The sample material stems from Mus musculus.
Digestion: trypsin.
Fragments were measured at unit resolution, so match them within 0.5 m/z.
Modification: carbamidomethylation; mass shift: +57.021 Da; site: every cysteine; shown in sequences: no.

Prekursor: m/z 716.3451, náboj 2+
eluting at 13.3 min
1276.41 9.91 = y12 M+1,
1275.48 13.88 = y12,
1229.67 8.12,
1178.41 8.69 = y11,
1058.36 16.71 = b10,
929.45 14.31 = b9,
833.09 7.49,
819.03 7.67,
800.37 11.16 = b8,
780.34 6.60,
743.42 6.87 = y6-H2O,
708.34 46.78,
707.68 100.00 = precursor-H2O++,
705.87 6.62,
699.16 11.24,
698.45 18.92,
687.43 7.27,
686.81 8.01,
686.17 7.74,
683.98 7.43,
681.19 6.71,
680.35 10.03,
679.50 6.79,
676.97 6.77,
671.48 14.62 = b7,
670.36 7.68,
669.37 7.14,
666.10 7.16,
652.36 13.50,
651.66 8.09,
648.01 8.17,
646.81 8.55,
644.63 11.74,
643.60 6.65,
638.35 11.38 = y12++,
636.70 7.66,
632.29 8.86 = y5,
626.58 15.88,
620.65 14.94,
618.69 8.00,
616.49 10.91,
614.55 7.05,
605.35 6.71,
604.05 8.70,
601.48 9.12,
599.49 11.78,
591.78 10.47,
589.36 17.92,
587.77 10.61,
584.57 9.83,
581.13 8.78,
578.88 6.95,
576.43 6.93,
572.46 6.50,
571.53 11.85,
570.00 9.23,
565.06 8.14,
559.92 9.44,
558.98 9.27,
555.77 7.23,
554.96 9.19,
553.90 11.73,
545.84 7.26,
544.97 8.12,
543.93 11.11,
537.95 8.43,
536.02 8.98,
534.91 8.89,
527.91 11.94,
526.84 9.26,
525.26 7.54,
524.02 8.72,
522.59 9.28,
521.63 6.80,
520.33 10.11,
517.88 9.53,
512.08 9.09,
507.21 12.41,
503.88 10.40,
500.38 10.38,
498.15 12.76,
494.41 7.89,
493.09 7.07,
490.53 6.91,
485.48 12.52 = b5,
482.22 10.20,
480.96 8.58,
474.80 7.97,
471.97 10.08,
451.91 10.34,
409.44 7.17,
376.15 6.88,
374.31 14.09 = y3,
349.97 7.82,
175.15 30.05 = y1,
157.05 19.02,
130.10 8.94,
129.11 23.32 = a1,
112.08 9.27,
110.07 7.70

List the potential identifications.
RPSSGGEEEEKAR
Probability: 99%